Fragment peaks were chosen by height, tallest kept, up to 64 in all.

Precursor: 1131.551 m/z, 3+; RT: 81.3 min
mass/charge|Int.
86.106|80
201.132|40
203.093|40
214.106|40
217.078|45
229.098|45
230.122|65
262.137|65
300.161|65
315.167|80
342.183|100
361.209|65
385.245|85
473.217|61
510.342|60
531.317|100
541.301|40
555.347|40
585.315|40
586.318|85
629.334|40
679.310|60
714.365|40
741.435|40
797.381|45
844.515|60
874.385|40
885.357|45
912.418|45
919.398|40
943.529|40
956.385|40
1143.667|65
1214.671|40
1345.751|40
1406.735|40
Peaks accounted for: 262.137 = y2 | 300.161 = int LEG | 315.167 = int SNI | 342.183 = int NNL | 361.209 = y3 | 473.217 = b4 | 531.317 = y5 | 586.318 = b5 | 714.365 = b6 | 912.418 = b8-NH3 | 943.529 = y9 | 1143.667 = y11 | 1214.671 = y12 | 1345.751 = y13
Peptide call: LMNNLQSQC[+57.0215]TSNINSITQMASIVALEGLVDK
Certainty: 90%
PTMs: carbamidomethylation on C9
Calculated monoisotopic mass: 3391.6786 Da
Explained intensity: 45%
Bonds covered: 10 of 30
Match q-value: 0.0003
Measured neutral mass: 3391.631 Da

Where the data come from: The sample: organism: Helicobacter pylori. Digest: trypsin.